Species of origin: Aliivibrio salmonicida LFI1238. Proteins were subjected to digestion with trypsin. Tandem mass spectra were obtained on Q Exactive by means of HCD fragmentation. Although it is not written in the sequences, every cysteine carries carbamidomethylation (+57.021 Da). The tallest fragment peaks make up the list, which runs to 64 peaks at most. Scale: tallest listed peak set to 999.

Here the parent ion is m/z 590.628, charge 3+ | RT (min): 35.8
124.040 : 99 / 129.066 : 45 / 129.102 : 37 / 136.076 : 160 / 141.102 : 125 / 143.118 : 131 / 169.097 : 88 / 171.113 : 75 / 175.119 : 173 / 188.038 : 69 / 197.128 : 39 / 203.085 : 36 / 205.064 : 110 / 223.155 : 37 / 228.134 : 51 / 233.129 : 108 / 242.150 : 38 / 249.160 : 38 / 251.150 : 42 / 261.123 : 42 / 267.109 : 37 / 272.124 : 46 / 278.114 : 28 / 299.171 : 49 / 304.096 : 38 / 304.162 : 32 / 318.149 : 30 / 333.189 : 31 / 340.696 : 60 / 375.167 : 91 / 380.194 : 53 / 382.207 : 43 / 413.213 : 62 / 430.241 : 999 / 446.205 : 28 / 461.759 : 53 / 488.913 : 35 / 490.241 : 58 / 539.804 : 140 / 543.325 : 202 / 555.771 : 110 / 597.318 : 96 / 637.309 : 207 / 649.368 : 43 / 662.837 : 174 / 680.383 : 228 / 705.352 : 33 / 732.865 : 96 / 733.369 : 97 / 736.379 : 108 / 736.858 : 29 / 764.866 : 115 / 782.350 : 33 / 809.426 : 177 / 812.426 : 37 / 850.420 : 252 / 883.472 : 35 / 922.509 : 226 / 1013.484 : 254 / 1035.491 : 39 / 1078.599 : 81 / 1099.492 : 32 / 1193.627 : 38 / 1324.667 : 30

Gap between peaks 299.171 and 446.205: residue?
A difference of 147.034 is observed; it matches methionine (M) with oxidation, residue mass 147.035.

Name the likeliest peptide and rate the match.
AGLGM(+15.99)MDGVLEHIPSAR
Assignment confidence: 99%
Could also be: n/a

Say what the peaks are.
y1 +R at 175.119, y3 +SA at 333.189, y4 +P at 430.241, y5 +I at 543.325, y6 +H at 680.383, y6^2 at 340.696, y7 +E at 809.426, y8 +L at 922.509, y8^2 at 461.759, y10 +GV at 1078.599, y10^2 at 539.804, y11 +D at 1193.627, y11^2 at 597.318, y12 +M at 1324.667, y12^2 at 662.837, y14^2 +GM(+15.99) at 764.866, b2 +AG at 129.066, b3 +L at 242.150, b4 +G at 299.171, b5 +M(+15.99) at 446.205, y4-NH3 at 413.213, y14-CH4SO^2 at 732.865, b5-CH4SO at 382.207, internal GL-CO at 143.118, internal GL at 171.113, internal GM(+15.99) at 205.064, internal HI-CO at 223.155, internal GLG at 228.134, internal HI at 251.150, internal EH at 267.109, internal DGV at 272.124, internal MDG at 304.096, internal LGM(+15.99) at 318.149, internal GLGM(+15.99) at 375.167, internal LEH at 380.194, y14-CH4SO^2 13C at 733.369

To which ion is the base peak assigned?
Peak m/z 430.241 -> y4: the last 4 residues (PSAR), charge 1+.

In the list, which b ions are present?
b2, b3, b4 and b5.

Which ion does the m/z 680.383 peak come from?
The annotation at m/z 680.383 is y6, which stands for the last 6 residues (HIPSAR), charge 1+.

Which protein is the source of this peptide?
Uracil phosphoribosyltransferase (upp, B6EJU2), residues 79 to 95.